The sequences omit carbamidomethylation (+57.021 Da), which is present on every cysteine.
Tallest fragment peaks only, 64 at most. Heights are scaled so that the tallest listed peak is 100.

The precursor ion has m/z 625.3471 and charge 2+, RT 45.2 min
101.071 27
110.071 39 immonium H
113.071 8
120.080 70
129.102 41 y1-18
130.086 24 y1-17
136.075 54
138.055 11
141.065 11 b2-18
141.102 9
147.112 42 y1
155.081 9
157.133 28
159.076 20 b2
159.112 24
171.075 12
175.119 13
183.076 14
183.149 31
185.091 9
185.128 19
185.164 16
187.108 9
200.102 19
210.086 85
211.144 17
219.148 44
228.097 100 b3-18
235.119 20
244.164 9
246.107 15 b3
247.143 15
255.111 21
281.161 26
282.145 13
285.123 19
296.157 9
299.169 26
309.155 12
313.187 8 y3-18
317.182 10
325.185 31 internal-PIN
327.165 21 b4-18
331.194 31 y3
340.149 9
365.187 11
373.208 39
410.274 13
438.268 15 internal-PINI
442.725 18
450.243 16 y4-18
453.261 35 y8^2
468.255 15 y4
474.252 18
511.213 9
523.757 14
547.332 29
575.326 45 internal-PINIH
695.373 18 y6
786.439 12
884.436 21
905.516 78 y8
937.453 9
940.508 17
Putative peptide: GTSVPINIHPSK
Certainty: 0.99
Competing matches: none
Molecular formula: C55H92N16O17
Theoretical neutral mass: 1248.6826 Da
Precursor error: -2.4 ppm
Explained intensity: 40%
Bonds covered: 7 of 11
Order taken from the database: G1-T2, P5-I6, N7-I8, P10-S11

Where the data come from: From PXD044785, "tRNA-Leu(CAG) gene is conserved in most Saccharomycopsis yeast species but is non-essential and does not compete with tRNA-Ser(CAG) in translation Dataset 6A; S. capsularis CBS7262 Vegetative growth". The sample was taken from Saccharomycopsis capsularis. The sample: strain: CBS7262; material: cells; time: vegetative growth, 3 days; medium: YPD agar. Proteins were digested with trypsin. The peptide ions were fragmented by HCD; the mass spectrometer was Q Exactive.